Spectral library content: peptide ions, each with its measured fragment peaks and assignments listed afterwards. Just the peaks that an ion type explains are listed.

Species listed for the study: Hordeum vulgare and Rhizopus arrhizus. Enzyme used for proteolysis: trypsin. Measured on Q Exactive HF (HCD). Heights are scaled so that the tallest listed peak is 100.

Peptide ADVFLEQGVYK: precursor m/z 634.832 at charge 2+
- 120.081|100 immonium F
- 129.102|39 y1-H2O
- 130.086|37 y1-NH3
- 136.076|47 immonium Y
- 147.113|32 y1
- 159.076|28 a2
- 187.072|46 b2
- 233.167|43 int(FL-CO)
- 258.145|26 a3
- 261.158|26 int(FL)
- 286.140|48 b3
- 310.177|53 y2
- 466.268|42 y4
- 723.366|29 y6
- 836.449|82 y7
- 983.528|29 y8
Estimated confidence: 99%

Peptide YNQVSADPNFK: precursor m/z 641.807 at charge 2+
- 101.071|41 immonium Q
- 136.075|82 immonium Y
- 147.112|21 y1
- 212.102|24 int(PN)
- 278.113|45 b2
- 359.170|17 int(PNF)
- 406.172|34 b3
- 505.277|100 y4
- 778.373|33 y7
Estimated confidence: 99%